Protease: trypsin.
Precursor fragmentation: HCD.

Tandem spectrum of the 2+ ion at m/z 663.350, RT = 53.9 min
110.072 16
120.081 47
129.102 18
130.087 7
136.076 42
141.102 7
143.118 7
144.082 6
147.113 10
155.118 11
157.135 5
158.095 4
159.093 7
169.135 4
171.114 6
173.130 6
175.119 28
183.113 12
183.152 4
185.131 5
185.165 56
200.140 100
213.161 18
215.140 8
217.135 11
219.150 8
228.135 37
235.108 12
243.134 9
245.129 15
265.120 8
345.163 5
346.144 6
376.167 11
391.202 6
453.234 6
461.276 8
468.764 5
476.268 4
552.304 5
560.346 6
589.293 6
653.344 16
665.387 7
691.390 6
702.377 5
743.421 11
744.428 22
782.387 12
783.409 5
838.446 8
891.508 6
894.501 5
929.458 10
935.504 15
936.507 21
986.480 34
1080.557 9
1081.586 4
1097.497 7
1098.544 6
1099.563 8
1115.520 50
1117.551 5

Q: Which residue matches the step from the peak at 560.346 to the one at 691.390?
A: A difference of 131.044 is observed; it matches methionine (M), residue mass 131.040.

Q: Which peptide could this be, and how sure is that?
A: NIYPFMVNLSK
Assignment confidence: very strong, 99%

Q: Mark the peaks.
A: a2 200.140 | imm(F) 120.081 | imm(Y) 136.076 | b2 228.135 | y1-H2O 129.102 | y8 935.504 | y1 147.113 | y9-H2O 1080.557 | y7 838.446 | y4 461.276 | y1-NH3 130.087 | b3 391.202 | y6 691.390 | y9 1098.544 | y5 560.346 | internal MVN 345.163

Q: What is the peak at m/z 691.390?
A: m/z 691.390 is assigned as y6, that is, the last 6 residues (MVNLSK), charge 1+.

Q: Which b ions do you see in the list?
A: b2 and b3.

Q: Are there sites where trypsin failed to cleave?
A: None were missed.